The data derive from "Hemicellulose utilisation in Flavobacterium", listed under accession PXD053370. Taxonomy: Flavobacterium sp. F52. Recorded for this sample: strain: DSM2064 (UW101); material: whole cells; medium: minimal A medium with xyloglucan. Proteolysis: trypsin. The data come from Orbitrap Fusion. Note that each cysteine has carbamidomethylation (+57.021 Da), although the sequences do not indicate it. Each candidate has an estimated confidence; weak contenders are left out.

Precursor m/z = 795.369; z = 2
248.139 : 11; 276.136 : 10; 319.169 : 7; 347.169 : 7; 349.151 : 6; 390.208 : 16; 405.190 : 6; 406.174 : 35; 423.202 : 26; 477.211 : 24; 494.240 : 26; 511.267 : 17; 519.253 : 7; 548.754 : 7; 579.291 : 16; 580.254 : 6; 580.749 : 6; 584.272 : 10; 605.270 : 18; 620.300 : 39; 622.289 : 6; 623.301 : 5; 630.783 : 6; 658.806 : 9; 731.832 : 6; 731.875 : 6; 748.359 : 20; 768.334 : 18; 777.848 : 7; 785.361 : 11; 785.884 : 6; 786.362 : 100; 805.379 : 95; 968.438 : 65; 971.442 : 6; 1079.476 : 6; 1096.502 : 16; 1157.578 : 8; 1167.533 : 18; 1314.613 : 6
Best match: QFFAQYGQTEASGR
Confidence: almost certain, 99%
Mods: none
Molecular formula: C70H100N20O23
Bond coverage: 10 of 13
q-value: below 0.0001
Order not fixed by the main ion series: Q1-F2, S12-R14
Fragment matches:
248.139 : 11 a2; 276.136 : 10 b2; 319.169 : 7 y3; 347.169 : 7 int. FAQ; 349.151 : 6 int. QYG; 390.208 : 16 y4; 405.190 : 6 b3-H2O; 406.174 : 35 b3-NH3; 423.202 : 26 b3; 477.211 : 24 b4-NH3; 494.240 : 26 b4; 511.267 : 17 ?; 519.253 : 7 y5; 548.754 : 7 y10 2+; 579.291 : 16 ?; 580.254 : 6 ?; 580.749 : 6 ?; 584.272 : 10 y11 2+; 605.270 : 18 b5-NH3; 620.300 : 39 y6; 622.289 : 6 b5; 623.301 : 5 ?; 630.783 : 6 ?; 658.806 : 9 ?; 731.832 : 6 ?; 731.875 : 6 ?; 748.359 : 20 y7; 768.334 : 18 b6-NH3; 777.848 : 7 ?; 785.361 : 11 b6; 785.884 : 6 ?; 786.362 : 100 parent-H2O 2+; 805.379 : 95 y8; 968.438 : 65 y9; 971.442 : 6 ?; 1079.476 : 6 y10-NH3; 1096.502 : 16 y10; 1157.578 : 8 ?; 1167.533 : 18 y11; 1314.613 : 6 y12